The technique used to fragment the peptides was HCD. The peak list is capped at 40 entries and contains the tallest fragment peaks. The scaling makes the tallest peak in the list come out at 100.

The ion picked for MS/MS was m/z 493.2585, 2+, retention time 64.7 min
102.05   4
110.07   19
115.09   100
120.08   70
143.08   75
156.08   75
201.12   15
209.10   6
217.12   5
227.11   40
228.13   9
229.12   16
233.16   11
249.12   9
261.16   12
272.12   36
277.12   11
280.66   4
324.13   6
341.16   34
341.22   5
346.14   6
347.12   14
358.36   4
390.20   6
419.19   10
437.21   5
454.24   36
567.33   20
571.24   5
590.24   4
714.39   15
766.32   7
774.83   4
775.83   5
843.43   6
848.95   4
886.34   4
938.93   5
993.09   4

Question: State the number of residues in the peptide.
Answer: The peptide has 8 residues.

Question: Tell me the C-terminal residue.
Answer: Histidine (H)

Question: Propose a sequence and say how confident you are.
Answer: [Carbamyl]-VEFLLNAH (99%)

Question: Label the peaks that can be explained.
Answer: 102.05 = imm. E | 110.07 = imm. H | 115.09 = a1 | 120.08 = imm. F | 143.08 = b1 | 156.08 = y1 | 209.10 = y2-H2O | 227.11 = y2 | 228.13 = LN internal | 233.16 = FL-CO internal | 249.12 = EF-CO internal | 261.16 = FL internal | 272.12 = b2 | 277.12 = EF internal | 324.13 = y3-NH3 | 341.16 = y3 | 341.22 = LLN internal | 390.20 = EFL internal | 419.19 = b3 | 437.21 = y4-NH3 | 454.24 = y4 | 567.33 = y5 | 714.39 = y6 | 843.43 = y7

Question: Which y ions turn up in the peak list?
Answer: y1, y2, y3, y4, y5, y6 and y7.